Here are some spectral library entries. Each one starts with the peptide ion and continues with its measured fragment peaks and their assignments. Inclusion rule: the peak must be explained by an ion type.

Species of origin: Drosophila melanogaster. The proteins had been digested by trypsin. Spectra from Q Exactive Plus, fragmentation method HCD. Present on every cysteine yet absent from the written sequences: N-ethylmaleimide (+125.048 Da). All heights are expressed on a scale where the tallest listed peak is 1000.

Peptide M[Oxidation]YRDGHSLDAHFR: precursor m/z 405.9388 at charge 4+
120.081 (240) imm F
136.076 (485) imm Y
175.119 (353) y1
230.127 (537) y3(2+)
265.646 (1000) y4(2+)
322.187 (608) y2
347.174 (241) y9(3+)
379.701 (84) y6(2+)
388.661 (73) b6(2+)
389.940 (399) prec-CH4SO(4+)
390.190 (551) prec-CH4SO(4+)+i
401.437 (98) prec-H2O(4+)
401.685 (78) prec-NH3(4+)
423.218 (236) y7(2+)
432.177 (72) b7(2+)
518.239 (108) b4-CH4SO
530.285 (124) y4
537.228 (76) b9-H2O(2+)
546.233 (190) b9(2+)
582.235 (151) b4
645.309 (247) y5
Estimated confidence: high

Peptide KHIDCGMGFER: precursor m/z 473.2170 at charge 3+
102.055 (72) imm E
104.053 (348) imm M
110.072 (215) imm H
120.081 (230) imm F
158.093 (45) y1-NH3
175.119 (354) y1
226.118 (77) y3(2+)
247.640 (37) b4(2+)
266.161 (38) b2
287.136 (55) y2-NH3
304.162 (216) y2
379.246 (36) b3
381.176 (39) b6-H2O(2+)
390.179 (55) b6(2+)
451.232 (159) y3
508.252 (1000) y4
639.293 (165) y5
696.312 (114) y6
779.352 (277) b6
Estimated confidence: high

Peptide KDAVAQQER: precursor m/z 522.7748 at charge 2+
84.081 (1000) imm K-NH3
101.108 (138) a1
158.092 (23) y1-NH3
175.119 (141) y1
226.119 (159) b2-H2O
227.103 (84) b2-NH3
244.129 (166) b2
286.140 (28) internal DAV
297.156 (32) b3-H2O
298.140 (47) b3-NH3
315.166 (74) b3
386.240 (63) a4
397.207 (40) b4-NH3
414.236 (94) b4
432.220 (52) y3
485.269 (20) b5
513.770 (126) prec-H2O(2+)
514.262 (365) prec-NH3(2+)
560.279 (166) y4
631.316 (509) y5
730.385 (201) y6
801.422 (390) y7
916.448 (584) y8
Estimated confidence: high

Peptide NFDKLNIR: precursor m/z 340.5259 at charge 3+
84.081 (365) imm K-NH3
86.097 (1000) imm L/I
87.056 (498) a1
88.040 (119) imm D
120.081 (623) imm F
175.119 (345) y1
234.124 (168) a2
244.130 (80) internal DK
288.203 (366) y2
313.703 (177) y5-NH3(2+)
322.216 (375) y5(2+)
370.725 (76) y6-H2O(2+)
371.216 (115) y6-NH3(2+)
379.730 (613) y6(2+)
385.220 (271) y3-NH3
402.246 (327) y3
453.264 (99) y7(2+)
498.303 (40) y4-NH3
515.330 (412) y4
643.426 (47) y5
758.453 (50) y6
Estimated confidence: high